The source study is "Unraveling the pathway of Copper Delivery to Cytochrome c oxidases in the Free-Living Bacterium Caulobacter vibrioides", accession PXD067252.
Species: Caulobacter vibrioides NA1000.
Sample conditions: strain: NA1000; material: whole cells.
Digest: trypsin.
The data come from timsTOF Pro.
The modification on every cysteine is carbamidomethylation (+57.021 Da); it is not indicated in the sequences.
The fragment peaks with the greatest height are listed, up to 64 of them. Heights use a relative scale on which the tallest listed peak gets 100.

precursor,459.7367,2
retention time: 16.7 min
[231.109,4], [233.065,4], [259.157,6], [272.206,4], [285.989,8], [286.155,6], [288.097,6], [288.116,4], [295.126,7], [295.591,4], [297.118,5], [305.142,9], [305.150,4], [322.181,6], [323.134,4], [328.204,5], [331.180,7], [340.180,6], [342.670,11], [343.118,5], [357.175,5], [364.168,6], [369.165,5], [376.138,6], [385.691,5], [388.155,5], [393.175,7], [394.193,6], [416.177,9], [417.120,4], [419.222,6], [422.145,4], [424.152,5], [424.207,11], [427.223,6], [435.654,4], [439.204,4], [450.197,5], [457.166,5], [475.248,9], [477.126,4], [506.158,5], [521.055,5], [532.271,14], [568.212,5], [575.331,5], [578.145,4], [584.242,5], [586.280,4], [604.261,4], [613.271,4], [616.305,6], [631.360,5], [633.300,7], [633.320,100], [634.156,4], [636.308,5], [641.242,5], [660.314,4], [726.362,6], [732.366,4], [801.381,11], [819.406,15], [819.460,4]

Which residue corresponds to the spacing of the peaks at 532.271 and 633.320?
Subtraction gives 101.049, which matches the residue mass of threonine (T) (101.048).

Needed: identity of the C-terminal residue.
K, that is, lysine.

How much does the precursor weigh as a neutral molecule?
Using (m/z − 1.00728) × 2, the mass is 917.459 Da.

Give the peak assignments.
475.25 [y4], 532.27 [y5 +G], 633.32 [y6 +T], 819.41 [y7 +W], 286.16 [b2 +VW], 801.38 [y7-18], 288.12 [TGE internal], 416.18 [TGEQ internal]

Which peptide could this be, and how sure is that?
VWTGEQAK
Estimated probability: 0.98
Close rivals: none in contention

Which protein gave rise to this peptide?
Signal peptide peptidase A (sppA, A0A0H3C8B4), residues 490 to 497.